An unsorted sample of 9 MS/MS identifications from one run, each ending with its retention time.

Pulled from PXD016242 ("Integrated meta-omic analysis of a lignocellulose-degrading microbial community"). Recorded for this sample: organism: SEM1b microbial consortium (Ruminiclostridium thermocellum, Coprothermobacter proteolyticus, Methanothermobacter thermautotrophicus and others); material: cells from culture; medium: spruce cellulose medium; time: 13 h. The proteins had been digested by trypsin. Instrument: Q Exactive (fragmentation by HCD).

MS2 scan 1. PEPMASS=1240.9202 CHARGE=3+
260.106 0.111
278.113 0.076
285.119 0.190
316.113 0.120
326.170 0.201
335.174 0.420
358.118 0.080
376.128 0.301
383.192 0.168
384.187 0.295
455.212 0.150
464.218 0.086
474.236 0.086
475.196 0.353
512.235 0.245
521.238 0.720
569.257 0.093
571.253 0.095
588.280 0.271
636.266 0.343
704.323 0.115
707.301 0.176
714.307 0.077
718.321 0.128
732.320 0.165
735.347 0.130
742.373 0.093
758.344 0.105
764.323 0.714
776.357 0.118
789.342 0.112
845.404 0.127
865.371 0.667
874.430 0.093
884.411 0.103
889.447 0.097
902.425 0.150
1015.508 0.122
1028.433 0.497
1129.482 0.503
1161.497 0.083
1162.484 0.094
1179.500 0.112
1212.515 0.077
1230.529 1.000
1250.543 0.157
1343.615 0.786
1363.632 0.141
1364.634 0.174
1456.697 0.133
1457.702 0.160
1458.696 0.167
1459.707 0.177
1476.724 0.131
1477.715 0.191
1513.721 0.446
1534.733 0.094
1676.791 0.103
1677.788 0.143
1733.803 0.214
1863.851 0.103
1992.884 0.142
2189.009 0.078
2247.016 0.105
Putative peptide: NTC[Carbamidomethyl]VLFGDGSGAALLGPVEEGYGIITTYTGADGEMGK - firm
Marked peaks:
int. C[Carbamidomethyl]V: 260.11
int. GYG: 278.11
int. EEG: 316.11
int. PVE: 326.17
y3: 335.17
b3-H2O: 358.12
b3: 376.13
int. GPVE: 383.19
int. PVEE: 455.21
y4: 464.22
int. TC[Carbamidomethyl]VL: 474.24
b4: 475.20
int. PVEEG: 512.24
y5: 521.24
b5-NH3: 571.25
b5: 588.28
y6: 636.27
y7: 707.30
b6-NH3: 718.32
b6: 735.35
y8: 764.32
y9: 865.37
y10: 1028.43
y11: 1129.48
b12-H2O: 1161.50
b12-NH3: 1162.48
b12: 1179.50
y12-H2O: 1212.52
y12: 1230.53
b13: 1250.54
y13: 1343.62
b14: 1363.63
b14 iso1: 1364.63
y14: 1456.70
y14 iso1: 1457.70
b15-H2O: 1458.70
b15-H2O iso1: 1459.71
b15: 1476.72
b15 iso1: 1477.72
y15: 1513.72
y16: 1676.79
y16 iso1: 1677.79
y17: 1733.80
Elution time: 69.3 minutes

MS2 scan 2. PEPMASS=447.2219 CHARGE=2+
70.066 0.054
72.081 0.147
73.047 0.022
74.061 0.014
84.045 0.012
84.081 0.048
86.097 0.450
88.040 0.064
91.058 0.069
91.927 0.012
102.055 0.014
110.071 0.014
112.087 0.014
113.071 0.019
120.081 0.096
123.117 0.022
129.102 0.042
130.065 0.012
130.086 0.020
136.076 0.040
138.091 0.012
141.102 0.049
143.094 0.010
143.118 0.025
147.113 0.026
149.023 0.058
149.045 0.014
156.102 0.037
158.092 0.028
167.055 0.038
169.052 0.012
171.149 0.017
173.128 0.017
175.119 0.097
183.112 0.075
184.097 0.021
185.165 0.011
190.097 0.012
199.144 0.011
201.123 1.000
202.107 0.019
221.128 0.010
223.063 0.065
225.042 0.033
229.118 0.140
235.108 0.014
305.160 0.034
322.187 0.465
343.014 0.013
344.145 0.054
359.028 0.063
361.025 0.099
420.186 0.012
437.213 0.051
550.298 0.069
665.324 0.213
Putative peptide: VEDIDFR - good
Marked peaks:
imm V: 72.08
imm E-H2O: 84.05
imm L/I: 86.10
imm D: 88.04
imm E: 102.06
imm R-NH3: 112.09
imm F: 120.08
y1-NH3: 158.09
y1: 175.12
a2: 201.12
b2: 229.12
y2-NH3: 305.16
y2: 322.19
b3: 344.15
y3-NH3: 420.19
y3: 437.21
y4: 550.30
y5: 665.32
Elution time: 32.2 minutes

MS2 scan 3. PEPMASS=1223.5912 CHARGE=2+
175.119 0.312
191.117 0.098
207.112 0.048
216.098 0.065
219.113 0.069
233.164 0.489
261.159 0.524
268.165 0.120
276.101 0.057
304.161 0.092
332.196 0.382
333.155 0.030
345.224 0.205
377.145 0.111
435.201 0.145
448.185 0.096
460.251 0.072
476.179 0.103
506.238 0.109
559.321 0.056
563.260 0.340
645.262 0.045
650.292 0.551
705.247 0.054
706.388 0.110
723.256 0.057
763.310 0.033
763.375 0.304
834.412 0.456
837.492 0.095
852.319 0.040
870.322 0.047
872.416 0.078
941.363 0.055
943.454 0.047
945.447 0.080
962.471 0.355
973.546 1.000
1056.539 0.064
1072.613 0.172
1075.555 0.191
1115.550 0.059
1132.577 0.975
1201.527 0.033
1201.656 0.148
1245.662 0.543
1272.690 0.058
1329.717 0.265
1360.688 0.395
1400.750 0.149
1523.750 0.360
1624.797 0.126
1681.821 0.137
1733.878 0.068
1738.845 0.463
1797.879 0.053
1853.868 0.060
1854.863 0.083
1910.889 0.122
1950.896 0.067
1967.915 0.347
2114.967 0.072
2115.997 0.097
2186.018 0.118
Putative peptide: FIAFGGDGGTYDIGLQALSGAMER - firm
Marked peaks:
y1: 175.12
int. AF-CO: 191.12
int. GGT: 216.10
int. AF: 219.11
a2: 233.16
b2: 261.16
y2: 304.16
b3: 332.20
int. AFGG: 333.16
int. FGGD: 377.15
y3: 435.20
y4: 506.24
y5: 563.26
y6: 650.29
y7: 763.38
y8: 834.41
y9-NH3: 945.45
y9: 962.47
y10: 1075.56
y11-NH3: 1115.55
y11: 1132.58
y12: 1245.66
y13: 1360.69
y14: 1523.75
y15: 1624.80
y16: 1681.82
y17: 1738.85
y18: 1853.87
y18 iso1: 1854.86
y19: 1910.89
y20-NH3: 1950.90
y20: 1967.92
y21: 2114.97
y22: 2186.02
Elution time: 57.4 minutes

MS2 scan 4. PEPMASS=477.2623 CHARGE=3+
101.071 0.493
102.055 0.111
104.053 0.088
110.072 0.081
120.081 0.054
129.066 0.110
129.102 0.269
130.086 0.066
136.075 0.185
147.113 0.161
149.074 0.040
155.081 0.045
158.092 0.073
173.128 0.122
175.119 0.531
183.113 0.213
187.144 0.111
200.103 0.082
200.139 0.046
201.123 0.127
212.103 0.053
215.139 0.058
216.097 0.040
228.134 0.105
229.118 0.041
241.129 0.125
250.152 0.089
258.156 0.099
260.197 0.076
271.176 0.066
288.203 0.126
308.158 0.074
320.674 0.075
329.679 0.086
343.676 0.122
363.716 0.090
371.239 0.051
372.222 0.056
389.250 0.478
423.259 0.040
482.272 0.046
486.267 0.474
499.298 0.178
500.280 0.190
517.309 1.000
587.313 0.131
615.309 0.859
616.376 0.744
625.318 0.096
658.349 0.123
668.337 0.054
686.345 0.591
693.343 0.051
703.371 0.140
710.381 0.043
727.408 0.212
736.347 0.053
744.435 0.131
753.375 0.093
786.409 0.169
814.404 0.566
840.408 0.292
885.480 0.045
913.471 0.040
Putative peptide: TRIDEAQVQTIR - firm
Marked peaks:
imm Q: 101.07
imm E: 102.06
y1-NH3: 158.09
y1: 175.12
int. TI-CO: 187.14
int. AQ: 200.10
int. QV-CO: 200.14
int. TI: 215.14
int. QV: 228.13
int. ID: 229.12
b2-NH3: 241.13
y4-H2O²⁺: 250.15
b2: 258.16
y2-NH3: 271.18
y2: 288.20
b5²⁺: 308.16
b6²⁺: 343.68
y6-H2O²⁺: 363.72
b3: 371.24
y3-NH3: 372.22
y3: 389.25
b4: 486.27
y4-H2O: 499.30
y4-NH3: 500.28
y4: 517.31
a5: 587.31
b5: 615.31
y5: 616.38
a6: 658.35
b6-H2O: 668.34
b6: 686.35
y6-NH3: 727.41
y6: 744.44
a7: 786.41
b7: 814.40
a8: 885.48
b8: 913.47
Probable second peptide in the scan: ISQSDYIK [z=2] - y1 147.11, b2 201.12, y2 260.20, y3 423.26, y5 625.32, y6 753.38, y7 840.41
Elution time: 12.9 minutes

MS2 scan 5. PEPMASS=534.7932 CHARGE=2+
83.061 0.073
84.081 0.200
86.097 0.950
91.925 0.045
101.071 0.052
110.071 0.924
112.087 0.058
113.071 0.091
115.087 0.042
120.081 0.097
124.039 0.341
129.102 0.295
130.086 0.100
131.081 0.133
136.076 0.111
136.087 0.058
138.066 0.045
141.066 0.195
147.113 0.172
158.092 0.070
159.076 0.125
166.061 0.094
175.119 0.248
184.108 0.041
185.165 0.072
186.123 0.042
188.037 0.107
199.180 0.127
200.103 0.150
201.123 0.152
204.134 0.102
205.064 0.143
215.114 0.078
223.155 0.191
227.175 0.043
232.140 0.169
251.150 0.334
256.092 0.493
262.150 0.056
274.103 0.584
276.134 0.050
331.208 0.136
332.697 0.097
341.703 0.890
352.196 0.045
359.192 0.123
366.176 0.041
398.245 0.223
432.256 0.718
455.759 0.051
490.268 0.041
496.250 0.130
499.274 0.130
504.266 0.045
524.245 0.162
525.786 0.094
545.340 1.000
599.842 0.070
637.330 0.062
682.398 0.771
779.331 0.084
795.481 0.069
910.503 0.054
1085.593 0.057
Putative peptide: ASDIHLTVGR - firm
Marked peaks:
imm L/I: 86.10
imm H: 110.07
imm R-NH3: 112.09
a2: 131.08
b2-H2O: 141.07
y1-NH3: 158.09
b2: 159.08
y1: 175.12
int. TV: 201.12
y2-NH3: 215.11
int. IH-CO: 223.16
y2: 232.14
int. IH: 251.15
b3-H2O: 256.09
b3: 274.10
y3: 331.21
y6-H2O²⁺: 332.70
y6²⁺: 341.70
int. HLT: 352.20
int. DIH: 366.18
y7²⁺: 398.25
y4: 432.26
y8²⁺: 455.76
y9-H2O²⁺: 490.27
a5: 496.25
y9²⁺: 499.27
b5: 524.25
precursor-H2O²⁺: 525.79
y5: 545.34
b6: 637.33
y6: 682.40
y7: 795.48
y8: 910.50
Elution time: 13.7 minutes

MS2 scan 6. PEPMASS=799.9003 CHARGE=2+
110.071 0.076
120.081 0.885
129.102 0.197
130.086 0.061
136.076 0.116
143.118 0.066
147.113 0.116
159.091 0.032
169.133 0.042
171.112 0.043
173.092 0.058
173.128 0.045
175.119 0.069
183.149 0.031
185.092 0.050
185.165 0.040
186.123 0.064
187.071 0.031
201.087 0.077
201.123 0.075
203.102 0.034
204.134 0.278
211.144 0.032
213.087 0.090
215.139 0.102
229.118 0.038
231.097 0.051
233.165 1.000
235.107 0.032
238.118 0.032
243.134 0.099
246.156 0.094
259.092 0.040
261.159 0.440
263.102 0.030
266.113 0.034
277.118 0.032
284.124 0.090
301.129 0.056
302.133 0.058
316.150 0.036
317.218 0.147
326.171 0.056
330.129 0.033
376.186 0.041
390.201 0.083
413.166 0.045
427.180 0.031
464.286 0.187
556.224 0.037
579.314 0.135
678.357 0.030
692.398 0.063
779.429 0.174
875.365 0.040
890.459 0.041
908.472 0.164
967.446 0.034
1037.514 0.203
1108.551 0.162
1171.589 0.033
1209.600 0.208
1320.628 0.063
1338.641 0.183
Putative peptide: FLETAEESLDFLGK - firm
Marked peaks:
imm F: 120.08
y1-H2O: 129.10
y1-NH3: 130.09
int. LG-CO: 143.12
y1: 147.11
int. LG: 171.11
int. TA: 173.09
int. SL-CO: 173.13
y2-H2O: 186.12
int. AE: 201.09
int. SL: 201.12
int. ET-CO: 203.10
y2: 204.13
int. ET-H2O: 213.09
int. LE-CO: 215.14
int. LD: 229.12
int. ET: 231.10
a2: 233.17
int. DF-CO: 235.11
int. LE: 243.13
int. EE: 259.09
b2: 261.16
int. DF: 263.10
int. ETA-H2O: 284.12
int. ETA: 302.13
int. SLD: 316.15
y3: 317.22
int. AEE: 330.13
int. LDF: 376.19
b3: 390.20
y4: 464.29
y5: 579.31
y6: 692.40
y7: 779.43
y8-H2O: 890.46
y8: 908.47
y9: 1037.51
y10: 1108.55
y11: 1209.60
y12-H2O: 1320.63
y12: 1338.64
Elution time: 45.4 minutes

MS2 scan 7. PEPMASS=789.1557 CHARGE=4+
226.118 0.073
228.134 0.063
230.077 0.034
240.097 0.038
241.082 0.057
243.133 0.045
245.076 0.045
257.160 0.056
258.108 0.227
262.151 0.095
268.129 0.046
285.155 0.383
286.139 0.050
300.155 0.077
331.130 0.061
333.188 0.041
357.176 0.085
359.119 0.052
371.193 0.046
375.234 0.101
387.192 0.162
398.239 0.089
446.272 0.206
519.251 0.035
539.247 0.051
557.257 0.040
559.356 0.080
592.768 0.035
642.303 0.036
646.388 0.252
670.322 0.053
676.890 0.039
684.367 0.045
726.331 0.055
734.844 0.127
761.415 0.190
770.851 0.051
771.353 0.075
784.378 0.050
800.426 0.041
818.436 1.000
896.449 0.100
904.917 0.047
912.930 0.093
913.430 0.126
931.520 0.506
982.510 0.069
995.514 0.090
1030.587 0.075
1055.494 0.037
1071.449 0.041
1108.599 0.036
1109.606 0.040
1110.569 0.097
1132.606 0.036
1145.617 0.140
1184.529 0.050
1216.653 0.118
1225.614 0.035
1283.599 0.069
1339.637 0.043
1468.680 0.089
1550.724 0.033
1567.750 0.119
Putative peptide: NAVIVAHNYQNDEVQEIADVIGDSLALSR - good
Marked peaks:
int. VQ: 228.13
int. ND: 230.08
int. QE-H2O: 240.10
int. EI: 243.13
int. DE: 245.08
a3: 257.16
int. QE: 258.11
y2: 262.15
b3-NH3: 268.13
b3: 285.16
int. ADV: 286.14
int. IAD: 300.16
int. EVQ: 357.18
int. NDE: 359.12
int. QEI: 371.19
y3: 375.23
b4: 398.24
y4: 446.27
y5: 559.36
y6: 646.39
b12²⁺: 670.32
b13-NH3²⁺: 726.33
b13²⁺: 734.84
y7: 761.42
b14²⁺: 784.38
y8-H2O: 800.43
y8: 818.44
b16²⁺: 912.93
b16²⁺ iso1: 913.43
y9: 931.52
b9: 982.51
y10: 1030.59
b10: 1110.57
y11: 1145.62
y12: 1216.65
b12: 1339.64
b13: 1468.68
b14-NH3: 1550.72
b14: 1567.75
Elution time: 56.4 minutes

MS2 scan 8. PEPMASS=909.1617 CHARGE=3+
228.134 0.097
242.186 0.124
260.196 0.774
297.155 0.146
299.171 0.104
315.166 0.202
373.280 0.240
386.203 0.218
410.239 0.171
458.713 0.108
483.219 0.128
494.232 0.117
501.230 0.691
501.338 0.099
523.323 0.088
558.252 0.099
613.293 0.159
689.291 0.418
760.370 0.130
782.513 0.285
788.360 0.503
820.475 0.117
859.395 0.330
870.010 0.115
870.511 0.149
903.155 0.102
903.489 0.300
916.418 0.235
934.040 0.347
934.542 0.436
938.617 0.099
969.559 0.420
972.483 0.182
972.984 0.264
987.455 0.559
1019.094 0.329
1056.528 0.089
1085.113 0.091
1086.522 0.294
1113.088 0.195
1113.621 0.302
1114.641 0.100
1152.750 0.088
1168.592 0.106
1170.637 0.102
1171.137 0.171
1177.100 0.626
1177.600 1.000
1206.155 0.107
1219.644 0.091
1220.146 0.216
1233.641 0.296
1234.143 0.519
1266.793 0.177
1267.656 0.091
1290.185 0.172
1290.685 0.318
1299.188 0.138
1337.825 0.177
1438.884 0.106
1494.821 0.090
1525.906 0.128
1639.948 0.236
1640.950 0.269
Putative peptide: KGEADGMVAGAVNSTANTLRPALQILK - firm
Marked peaks:
int. VAG: 228.13
y2-H2O: 242.19
y2: 260.20
b3-H2O: 297.16
int. VAGA: 299.17
b3: 315.17
y3: 373.28
b4: 386.20
int. PALQ: 410.24
b10²⁺: 458.71
b5-H2O: 483.22
b11²⁺: 494.23
b5: 501.23
y4: 501.34
int. PALQI: 523.32
b6: 558.25
b7: 689.29
a8: 760.37
y7: 782.51
b8: 788.36
y15²⁺: 820.48
b9: 859.40
y16²⁺: 870.01
y16²⁺ iso1: 870.51
precursor-H2O³⁺: 903.16
precursor-NH3³⁺: 903.49
b10: 916.42
y18²⁺: 934.04
y18²⁺ iso1: 934.54
y8: 938.62
y19²⁺: 969.56
b20²⁺: 972.48
b20²⁺ iso1: 972.98
b11: 987.46
y20²⁺: 1019.09
b22²⁺: 1056.53
b12: 1086.52
y10: 1152.75
b24-NH3²⁺: 1168.59
y23²⁺: 1170.64
y23²⁺ iso1: 1171.14
b24²⁺: 1177.10
b24²⁺ iso1: 1177.60
y24²⁺: 1206.16
b25²⁺: 1233.64
b25²⁺ iso1: 1234.14
y11: 1266.79
b26²⁺: 1290.19
y26-NH3²⁺: 1290.69
y26²⁺: 1299.19
y12: 1337.83
y13: 1438.88
y14: 1525.91
y15: 1639.95
y15 iso1: 1640.95
Elution time: 38.2 minutes

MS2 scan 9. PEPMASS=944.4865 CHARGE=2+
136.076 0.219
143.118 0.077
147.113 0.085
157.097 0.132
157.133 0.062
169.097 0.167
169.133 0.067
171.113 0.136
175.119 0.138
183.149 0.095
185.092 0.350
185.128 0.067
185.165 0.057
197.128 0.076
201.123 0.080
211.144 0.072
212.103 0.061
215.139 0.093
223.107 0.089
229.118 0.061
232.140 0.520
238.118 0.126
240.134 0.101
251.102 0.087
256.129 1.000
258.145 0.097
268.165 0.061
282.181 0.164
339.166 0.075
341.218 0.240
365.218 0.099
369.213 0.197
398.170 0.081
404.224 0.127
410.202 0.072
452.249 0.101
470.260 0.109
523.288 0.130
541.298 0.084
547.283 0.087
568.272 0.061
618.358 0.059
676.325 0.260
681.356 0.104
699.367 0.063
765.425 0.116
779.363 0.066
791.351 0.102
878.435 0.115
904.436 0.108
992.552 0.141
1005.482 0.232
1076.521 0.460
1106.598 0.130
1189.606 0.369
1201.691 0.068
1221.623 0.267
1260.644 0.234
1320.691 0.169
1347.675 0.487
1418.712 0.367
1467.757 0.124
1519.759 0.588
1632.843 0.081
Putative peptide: AVSYFVDNGGIFTIATGR - firm
Marked peaks:
imm Y: 136.08
a2: 143.12
b2: 171.11
y1: 175.12
y2: 232.14
b3-H2O: 240.13
b3: 258.15
int. SYF: 398.17
y4: 404.22
b5: 568.27
y6: 618.36
y7: 765.43
y10: 992.55
y11: 1106.60
y12: 1221.62
y13: 1320.69
y14: 1467.76
Elution time: 46.7 minutes